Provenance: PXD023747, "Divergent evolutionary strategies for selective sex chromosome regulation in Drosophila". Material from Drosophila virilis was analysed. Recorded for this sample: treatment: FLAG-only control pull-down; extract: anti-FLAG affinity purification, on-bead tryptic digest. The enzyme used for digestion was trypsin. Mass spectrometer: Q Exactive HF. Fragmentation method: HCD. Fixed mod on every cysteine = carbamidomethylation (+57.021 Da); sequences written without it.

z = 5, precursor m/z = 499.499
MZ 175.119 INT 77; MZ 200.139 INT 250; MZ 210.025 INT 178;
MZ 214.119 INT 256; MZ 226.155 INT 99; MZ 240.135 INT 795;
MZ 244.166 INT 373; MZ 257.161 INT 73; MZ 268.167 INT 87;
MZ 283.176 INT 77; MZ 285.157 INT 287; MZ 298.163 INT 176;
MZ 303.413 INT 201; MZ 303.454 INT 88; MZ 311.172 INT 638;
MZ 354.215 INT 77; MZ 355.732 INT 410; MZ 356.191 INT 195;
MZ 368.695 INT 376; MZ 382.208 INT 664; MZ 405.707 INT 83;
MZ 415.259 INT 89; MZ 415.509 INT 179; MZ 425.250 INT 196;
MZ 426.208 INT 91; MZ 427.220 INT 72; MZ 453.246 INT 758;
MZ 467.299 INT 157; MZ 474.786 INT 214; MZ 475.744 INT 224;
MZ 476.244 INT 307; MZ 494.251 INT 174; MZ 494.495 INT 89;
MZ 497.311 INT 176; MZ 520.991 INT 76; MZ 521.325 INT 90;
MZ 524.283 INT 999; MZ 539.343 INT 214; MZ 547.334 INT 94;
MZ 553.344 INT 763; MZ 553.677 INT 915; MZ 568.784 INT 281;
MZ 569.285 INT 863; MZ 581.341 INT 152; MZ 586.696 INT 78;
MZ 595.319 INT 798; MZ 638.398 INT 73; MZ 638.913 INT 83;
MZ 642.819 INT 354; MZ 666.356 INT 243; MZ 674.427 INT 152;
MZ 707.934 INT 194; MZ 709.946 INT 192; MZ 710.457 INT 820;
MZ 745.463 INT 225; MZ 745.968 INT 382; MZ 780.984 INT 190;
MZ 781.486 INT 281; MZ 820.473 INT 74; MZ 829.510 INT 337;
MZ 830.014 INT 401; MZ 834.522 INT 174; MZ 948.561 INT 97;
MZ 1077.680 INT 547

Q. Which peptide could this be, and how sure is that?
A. APAAAAAAAAVPAAAAAKPAAKPAVAKPK [0.99]

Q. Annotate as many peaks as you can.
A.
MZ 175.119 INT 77 [unassigned]; MZ 200.139 INT 250 [AK internal]; MZ 210.025 INT 178 [unassigned];
MZ 214.119 INT 256 [AAA internal]; MZ 226.155 INT 99 [y2-H2O]; MZ 240.135 INT 795 [b3];
MZ 244.166 INT 373 [y2]; MZ 257.161 INT 73 [unassigned]; MZ 268.167 INT 87 [AVP internal];
MZ 283.176 INT 77 [a4]; MZ 285.157 INT 287 [AAAA internal]; MZ 298.163 INT 176 [unassigned];
MZ 303.413 INT 201 [unassigned]; MZ 303.454 INT 88 [unassigned]; MZ 311.172 INT 638 [b4];
MZ 354.215 INT 77 [a5]; MZ 355.732 INT 410 [y7^2]; MZ 356.191 INT 195 [unassigned];
MZ 368.695 INT 376 [unassigned]; MZ 382.208 INT 664 [b5]; MZ 405.707 INT 83 [unassigned];
MZ 415.259 INT 89 [unassigned]; MZ 415.509 INT 179 [unassigned]; MZ 425.250 INT 196 [a6];
MZ 426.208 INT 91 [unassigned]; MZ 427.220 INT 72 [unassigned]; MZ 453.246 INT 758 [b6];
MZ 467.299 INT 157 [PAVAK internal]; MZ 474.786 INT 214 [unassigned]; MZ 475.744 INT 224 [unassigned];
MZ 476.244 INT 307 [unassigned]; MZ 494.251 INT 174 [unassigned]; MZ 494.495 INT 89 [unassigned];
MZ 497.311 INT 176 [y16^3]; MZ 520.991 INT 76 [y17^3]; MZ 521.325 INT 90 [y17^3 isotope];
MZ 524.283 INT 999 [b7]; MZ 539.343 INT 214 [y11^2]; MZ 547.334 INT 94 [unassigned];
MZ 553.344 INT 763 [y18^3]; MZ 553.677 INT 915 [y18^3 isotope]; MZ 568.784 INT 281 [unassigned];
MZ 569.285 INT 863 [unassigned]; MZ 581.341 INT 152 [unassigned]; MZ 586.696 INT 78 [unassigned];
MZ 595.319 INT 798 [b8]; MZ 638.398 INT 73 [unassigned]; MZ 638.913 INT 83 [y13^2];
MZ 642.819 INT 354 [unassigned]; MZ 666.356 INT 243 [b9]; MZ 674.427 INT 152 [y14^2];
MZ 707.934 INT 194 [unassigned]; MZ 709.946 INT 192 [y15^2]; MZ 710.457 INT 820 [y7];
MZ 745.463 INT 225 [y16^2]; MZ 745.968 INT 382 [y16^2 isotope]; MZ 780.984 INT 190 [y17^2];
MZ 781.486 INT 281 [y17^2 isotope]; MZ 820.473 INT 74 [unassigned]; MZ 829.510 INT 337 [y18^2];
MZ 830.014 INT 401 [y18^2 isotope]; MZ 834.522 INT 174 [unassigned]; MZ 948.561 INT 97 [unassigned];
MZ 1077.680 INT 547 [y11]

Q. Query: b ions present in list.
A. b3, b4, b5, b6, b7, b8 and b9.

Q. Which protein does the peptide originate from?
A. Large ribosomal subunit protein eL22 (Dvir\GJ14723, B4MER5), residues 132 to 160.

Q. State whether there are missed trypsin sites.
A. Count: 0.

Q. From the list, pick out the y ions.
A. y2, y7, y11, y13, y14, y15, y16, y17 and y18.